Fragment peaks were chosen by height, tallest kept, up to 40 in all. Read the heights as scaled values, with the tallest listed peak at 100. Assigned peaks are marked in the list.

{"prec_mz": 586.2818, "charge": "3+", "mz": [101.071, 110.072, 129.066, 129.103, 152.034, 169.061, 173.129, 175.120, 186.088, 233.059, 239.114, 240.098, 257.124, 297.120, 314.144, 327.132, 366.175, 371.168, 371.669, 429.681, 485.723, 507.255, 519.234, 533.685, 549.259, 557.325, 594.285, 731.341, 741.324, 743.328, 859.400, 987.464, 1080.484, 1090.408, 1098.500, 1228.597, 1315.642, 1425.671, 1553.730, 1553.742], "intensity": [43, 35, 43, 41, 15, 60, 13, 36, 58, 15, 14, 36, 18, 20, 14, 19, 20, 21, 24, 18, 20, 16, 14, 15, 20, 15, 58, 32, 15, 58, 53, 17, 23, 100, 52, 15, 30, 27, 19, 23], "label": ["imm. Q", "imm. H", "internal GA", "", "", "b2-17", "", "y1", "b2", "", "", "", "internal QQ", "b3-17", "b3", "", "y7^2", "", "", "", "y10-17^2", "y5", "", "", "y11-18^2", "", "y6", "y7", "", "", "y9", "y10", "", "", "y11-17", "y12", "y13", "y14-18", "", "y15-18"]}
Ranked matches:
1. GQQQSLQQGAHSTGSSR: 99%
Modified residues: none
Mass error: -0.7 ppm
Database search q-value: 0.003
Protein match: Myb-binding protein 1A (MYBBP1A, Q9BQG0)
Species: Homo sapiens
Order not fixed by the main ion series: G1-Q2, L6-Q7, G9-A10, T13-S16

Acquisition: The specimen is from Homo sapiens. Sample conditions: strain: HCT116 RAD21-mAID-mClover OsTIR1; material: chromatin-bound protein immunoprecipitate. The proteins had been digested by trypsin. For these measurements the instrument was Q Exactive. Note that fragments of known charge are reported as if singly charged.